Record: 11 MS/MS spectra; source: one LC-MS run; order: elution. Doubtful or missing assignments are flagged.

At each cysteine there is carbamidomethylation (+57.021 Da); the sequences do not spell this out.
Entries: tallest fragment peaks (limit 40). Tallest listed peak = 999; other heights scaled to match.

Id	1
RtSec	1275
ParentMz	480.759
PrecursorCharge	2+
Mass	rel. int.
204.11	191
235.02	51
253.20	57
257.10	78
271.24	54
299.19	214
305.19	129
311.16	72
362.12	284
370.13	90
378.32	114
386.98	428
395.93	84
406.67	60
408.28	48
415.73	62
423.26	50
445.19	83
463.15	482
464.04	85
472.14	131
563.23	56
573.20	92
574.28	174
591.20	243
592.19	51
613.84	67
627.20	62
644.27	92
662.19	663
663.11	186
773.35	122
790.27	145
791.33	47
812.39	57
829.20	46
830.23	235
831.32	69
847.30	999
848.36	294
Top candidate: IGQAQTGTGK
Confidence in the match: 99%
Ion assignments: y9 = 847.30, y7 = 662.19, y5 = 463.15, y9 isotope = 848.36, y4 = 362.12, y6 = 591.20, y9-NH3 = 830.23, b3 = 299.19, y2 = 204.11, y7 isotope = 663.11, y6-NH3 = 574.28, y8 = 790.27, y3 = 305.19, y8-NH3 = 773.35, y7-H2O = 644.27, y6-H2O = 573.20, b4 = 370.13, y5 isotope = 464.04, y8^2+ = 395.93, y5-H2O = 445.19, y9-NH3 isotope = 831.32, a3 = 271.24, y6 isotope = 592.19, y8 isotope = 791.33

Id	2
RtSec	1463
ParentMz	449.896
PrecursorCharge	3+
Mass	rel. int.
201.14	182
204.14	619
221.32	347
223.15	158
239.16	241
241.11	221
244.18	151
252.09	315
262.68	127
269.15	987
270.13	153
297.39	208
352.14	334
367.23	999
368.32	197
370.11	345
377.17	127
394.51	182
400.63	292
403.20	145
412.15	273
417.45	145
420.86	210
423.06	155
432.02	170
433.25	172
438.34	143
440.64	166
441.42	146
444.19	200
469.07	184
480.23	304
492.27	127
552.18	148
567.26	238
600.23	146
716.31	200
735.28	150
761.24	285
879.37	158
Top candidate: MHTVTQT(-18.01)SLYGK
Confidence in the match: 45%
Lower-ranked matches: MHTVT(-18.01)QTSLYGK, 35%; MHT(-18.01)VTQTSLYGK, 5%
The fragments leave the site open.
Ion assignments, assuming the first: y3 = 367.23, b2 = 269.15, y2 = 204.14, b3 = 370.11, b3-H2O = 352.14, y4 = 480.23, y5 = 567.26, a2 = 241.11, prec-H2O^3+ = 444.19, y3 isotope = 368.32, b4 = 469.07, y8^2+ = 440.64, y8 = 879.37, b5-H2O = 552.18

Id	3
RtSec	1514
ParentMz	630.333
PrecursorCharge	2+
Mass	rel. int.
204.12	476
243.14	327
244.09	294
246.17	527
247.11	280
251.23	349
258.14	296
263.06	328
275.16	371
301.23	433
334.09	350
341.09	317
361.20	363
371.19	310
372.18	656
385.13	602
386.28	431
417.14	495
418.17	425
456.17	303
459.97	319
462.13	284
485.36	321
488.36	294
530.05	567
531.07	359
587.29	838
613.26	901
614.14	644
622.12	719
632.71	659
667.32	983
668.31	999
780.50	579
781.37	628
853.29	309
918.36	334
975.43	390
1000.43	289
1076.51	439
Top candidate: SPTGHLHIGNAR
Confidence in the match: 98%
Ion assignments: y6 = 667.32, y7 = 780.50, y2 = 246.17, y4 = 417.14, y6^2+ = 334.09, a3 = 258.14, b5-H2O = 462.13

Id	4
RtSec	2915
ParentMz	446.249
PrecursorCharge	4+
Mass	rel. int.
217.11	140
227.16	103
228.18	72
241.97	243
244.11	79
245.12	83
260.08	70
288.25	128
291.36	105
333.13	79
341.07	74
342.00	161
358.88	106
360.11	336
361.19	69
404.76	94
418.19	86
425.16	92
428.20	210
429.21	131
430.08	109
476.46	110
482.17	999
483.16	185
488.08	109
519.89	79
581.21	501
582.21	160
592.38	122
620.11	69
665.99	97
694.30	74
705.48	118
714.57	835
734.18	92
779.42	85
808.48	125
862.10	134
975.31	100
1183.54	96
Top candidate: ILKPFDMENLVGHIR
Confidence in the match: 99%
Ion assignments: y4 = 482.17, y12^2+ = 714.57, y5 = 581.21, y4^2+ = 241.97, y4 isotope = 483.16, y5 isotope = 582.21, y2 = 288.25, y7 = 808.48, y10^2+ or b10-H2O^2+ = 592.38, y12-H2O^2+ = 705.48, b8^2+ = 488.08, y5^2+ or b5-H2O^2+ = 291.36, b2 = 227.16, y11^2+ = 665.99, y10 = 1183.54, y7^2+ = 404.76, y3 = 425.16, y6 = 694.30

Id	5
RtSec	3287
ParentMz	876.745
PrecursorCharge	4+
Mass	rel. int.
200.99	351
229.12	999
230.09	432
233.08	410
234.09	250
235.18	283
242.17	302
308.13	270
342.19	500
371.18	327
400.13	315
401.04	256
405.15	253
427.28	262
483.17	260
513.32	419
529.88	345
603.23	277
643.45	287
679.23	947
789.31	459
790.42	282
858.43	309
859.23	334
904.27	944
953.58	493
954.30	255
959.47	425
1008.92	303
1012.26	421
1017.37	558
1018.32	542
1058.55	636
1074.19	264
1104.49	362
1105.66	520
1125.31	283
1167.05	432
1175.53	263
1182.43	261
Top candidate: KLALQNAGYVINAIQVGGYKPSTVIDFEIPKR as its M+1 isotope
Confidence in the match: 85%
Ion assignments: y7 or y16^2+ = 904.27, b10 = 1058.55, y8 or y18^2+ = 1017.37, y17^2+ = 953.58, y6 = 789.31, y21^2+ = 1167.05, b9 = 959.47, y4 = 513.32, b10^2+ = 529.88, y3 = 400.13, b2 = 242.17, b12^2+ = 643.45, y6 isotope = 790.42, y16^3+ = 603.23, y19^2+ = 1074.19

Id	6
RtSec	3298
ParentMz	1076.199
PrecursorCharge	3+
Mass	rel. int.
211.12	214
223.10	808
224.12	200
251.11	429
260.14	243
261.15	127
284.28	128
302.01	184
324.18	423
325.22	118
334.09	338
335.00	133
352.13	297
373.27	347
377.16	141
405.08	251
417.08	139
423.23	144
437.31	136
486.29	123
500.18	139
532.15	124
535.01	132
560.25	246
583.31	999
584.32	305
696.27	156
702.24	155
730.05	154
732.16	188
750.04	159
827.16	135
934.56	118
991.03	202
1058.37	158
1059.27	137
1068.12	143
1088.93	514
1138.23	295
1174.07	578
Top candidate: SYTAEDTLAVGSYDHPVYN(+0.98)STEEIPLLLK
Confidence in the match: 60%
Lower-ranked matches: SYTAEDTLAVGSYDHPVYNSTEEIPLLLK as its M+1 isotope, 5%
The 1 Da shift has two readings: isotope or deamidation.
Ion assignments, assuming the first: y5 = 583.31, a2 = 223.10, y21^2+ = 1174.07, y19^2+ = 1088.93, b2 = 251.11, a3 = 324.18, y3 = 373.27, b3-H2O or b6^2+ = 334.09, y5 isotope = 584.32, b3 = 352.13, y20^2+ = 1138.23, b4-H2O = 405.08, y2 = 260.14, b4 = 423.23, y4 = 486.29

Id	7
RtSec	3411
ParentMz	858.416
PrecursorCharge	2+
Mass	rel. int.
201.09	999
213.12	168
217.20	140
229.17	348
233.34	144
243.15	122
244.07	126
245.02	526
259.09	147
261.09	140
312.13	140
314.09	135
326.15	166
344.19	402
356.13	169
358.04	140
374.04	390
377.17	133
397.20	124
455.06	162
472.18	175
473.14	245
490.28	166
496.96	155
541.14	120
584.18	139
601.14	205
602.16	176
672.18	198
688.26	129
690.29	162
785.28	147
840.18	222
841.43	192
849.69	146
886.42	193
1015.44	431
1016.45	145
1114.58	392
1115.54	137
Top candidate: DIDEEVETLAE(-18.01)LTEK
Confidence in the match: 70%
Lower-ranked matches: DIDEEVET(-18.01)LAELTEK, 10%
The fragments leave the site open.
Ion assignments, assuming the first: a2 = 201.09, y9 = 1015.44, b3 = 344.19, y10 = 1114.58, b2 = 229.17, b4 = 473.14, y5 = 601.14, y6 = 672.18, y8 = 886.42, b5 = 602.16, y4-H2O = 472.18, b3-H2O = 326.15, y4 = 490.28, b4-H2O = 455.06, y7 = 785.28, y2-NH3 = 259.09, prec-H2O^2+ = 849.69, y9 isotope = 1016.45, b5-H2O = 584.18, y3 = 377.17

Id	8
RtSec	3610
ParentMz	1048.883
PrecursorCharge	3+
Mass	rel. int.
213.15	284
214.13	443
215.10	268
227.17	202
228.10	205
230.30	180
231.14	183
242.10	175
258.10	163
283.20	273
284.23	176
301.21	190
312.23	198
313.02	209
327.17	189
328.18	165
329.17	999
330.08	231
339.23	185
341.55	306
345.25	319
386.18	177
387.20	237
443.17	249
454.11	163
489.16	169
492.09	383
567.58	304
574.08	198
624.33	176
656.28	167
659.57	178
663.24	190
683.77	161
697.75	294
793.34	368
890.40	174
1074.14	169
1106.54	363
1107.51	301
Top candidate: VGSGGIMLPNHSSLVIAEQFGTLETLYPGR as its M+1 isotope
Confidence in the match: 60%
Ion assignments: y3 = 329.17, y2-H2O = 214.13, y4 = 492.09, y10 = 1106.54, y10 isotope = 1107.51, b4-H2O = 283.20, a6 = 443.17, y3-NH3 = 312.23, b4 = 301.21

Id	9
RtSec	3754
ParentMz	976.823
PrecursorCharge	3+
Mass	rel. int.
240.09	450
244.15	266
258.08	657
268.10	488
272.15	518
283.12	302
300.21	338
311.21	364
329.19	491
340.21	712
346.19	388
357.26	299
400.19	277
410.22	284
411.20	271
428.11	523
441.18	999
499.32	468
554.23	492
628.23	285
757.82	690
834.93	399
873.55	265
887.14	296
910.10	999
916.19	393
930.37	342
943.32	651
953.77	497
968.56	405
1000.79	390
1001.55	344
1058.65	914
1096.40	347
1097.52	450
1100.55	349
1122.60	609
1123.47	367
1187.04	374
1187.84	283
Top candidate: none found

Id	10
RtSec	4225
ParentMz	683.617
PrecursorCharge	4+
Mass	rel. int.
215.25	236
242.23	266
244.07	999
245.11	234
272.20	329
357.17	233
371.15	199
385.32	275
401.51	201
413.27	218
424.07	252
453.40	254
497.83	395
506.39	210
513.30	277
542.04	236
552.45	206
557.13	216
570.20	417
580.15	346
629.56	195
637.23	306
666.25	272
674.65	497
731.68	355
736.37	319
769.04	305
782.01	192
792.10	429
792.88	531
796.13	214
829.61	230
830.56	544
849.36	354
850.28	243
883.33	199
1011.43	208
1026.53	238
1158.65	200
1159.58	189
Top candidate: DGALAEIRNESIGFVFQTFHLLPR as its M+1 isotope
Confidence in the match: 98%
Ion assignments: b3 = 244.07, y20^3+ = 792.10, y12^2+ = 731.68, y9^2+ = 580.15, y2 = 272.20, y3 = 385.32, b4 = 357.17, b6 = 557.13, y8^2+ = 506.39, y8 = 1011.43, y9 = 1158.65, y7 = 883.33, y10^2+ = 629.56

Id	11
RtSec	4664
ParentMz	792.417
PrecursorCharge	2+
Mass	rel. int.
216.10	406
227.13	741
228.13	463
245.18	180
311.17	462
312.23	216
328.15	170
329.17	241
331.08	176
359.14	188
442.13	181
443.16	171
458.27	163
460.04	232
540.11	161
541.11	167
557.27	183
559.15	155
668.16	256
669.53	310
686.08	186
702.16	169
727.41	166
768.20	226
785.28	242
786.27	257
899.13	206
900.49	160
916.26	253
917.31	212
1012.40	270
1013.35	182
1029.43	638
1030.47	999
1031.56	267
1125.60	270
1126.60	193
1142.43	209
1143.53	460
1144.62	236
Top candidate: EAQ(+0.98)KLMPGGVNSPVR
Confidence in the match: 50%
Lower-ranked matches: EAQKLMPGGVNSPVR as its M+1 isotope, 10%; EAQKLMPGGVN(+0.98)SPVR, 5%
Ion assignments, assuming the first: b10 = 1012.40, y8 = 785.28, b6 = 702.16, y4 or b4 = 458.27

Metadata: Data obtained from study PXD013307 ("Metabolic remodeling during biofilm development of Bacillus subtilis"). Source organism: Bacillus subtilis subsp. subtilis NCIB 3610 = ATCC 6051 = DSM 10. Sample conditions: strain: NCIB 3610; material: pellicle biofilm cells; time: 32 h. enzyme=trypsin. The data were collected using HCD fragmentation. Fragment m/z values are accurate only to about 0.5.